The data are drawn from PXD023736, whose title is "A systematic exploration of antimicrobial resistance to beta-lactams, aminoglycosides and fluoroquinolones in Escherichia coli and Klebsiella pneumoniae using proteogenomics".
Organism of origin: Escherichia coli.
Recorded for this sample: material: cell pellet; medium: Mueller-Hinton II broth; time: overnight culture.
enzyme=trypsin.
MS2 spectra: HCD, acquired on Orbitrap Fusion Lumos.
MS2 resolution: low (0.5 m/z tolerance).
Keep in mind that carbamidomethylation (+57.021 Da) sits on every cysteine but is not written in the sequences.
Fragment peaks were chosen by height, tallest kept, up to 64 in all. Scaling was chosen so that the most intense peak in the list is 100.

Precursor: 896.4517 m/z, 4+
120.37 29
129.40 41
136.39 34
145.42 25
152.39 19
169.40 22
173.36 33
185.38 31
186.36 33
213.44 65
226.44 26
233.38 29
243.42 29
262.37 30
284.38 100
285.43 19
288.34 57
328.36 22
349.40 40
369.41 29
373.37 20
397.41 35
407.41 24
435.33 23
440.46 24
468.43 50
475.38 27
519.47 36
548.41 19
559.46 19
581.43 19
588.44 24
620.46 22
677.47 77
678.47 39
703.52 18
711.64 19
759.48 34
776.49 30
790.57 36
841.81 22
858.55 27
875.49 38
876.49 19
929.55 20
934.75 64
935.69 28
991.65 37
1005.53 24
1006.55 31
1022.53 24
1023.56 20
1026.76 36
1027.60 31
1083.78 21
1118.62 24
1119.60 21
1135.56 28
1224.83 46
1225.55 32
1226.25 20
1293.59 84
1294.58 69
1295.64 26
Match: TADFINNVM[Oxidation]IPDALAIGQFNKPW[Trp->Kynurenin]SEIGTGLSDK 0.85
Chemical formula: C159H248N40O52S
Calculated mass: 3581.7712 Da
Explained intensity: 52%
Backbone bonds with an ion: 19 of 32
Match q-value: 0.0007
Residues the ladder does not order: T1-A2, P11-L14, A15-I16, G17-N20, P22-W23, S24-E25, G29-L30, D32-K33
Fragment ions: 1293.59 [y12], 677.47 [y7], 1294.58 [y12 M+1], 934.75 [y17 2+], 288.34 [b3], 1224.83 [y23 2+], 129.40 [y1-H2O], 349.40 [y3], 678.47 [y7 M+1], 875.49 [b8], 1026.76 [y19 2+], 519.47 [y5], 790.57 [y8], 173.36 [b2], 1006.55 [y10], 776.49 [b7], 262.37 [y2], 120.37 [immonium F], 1135.56 [b10], 858.55 [b16 2+ or b8-NH3], 1022.53 [b9], 1005.53 [b9-NH3], 1118.62 [b10-NH3 or y21 2+], 407.41 [a4], 435.33 [b4], 620.46 [y6], 1023.56 [b9 M+1], 548.41 [b5], 876.49 [b8 M+1], 711.64 [y13 2+]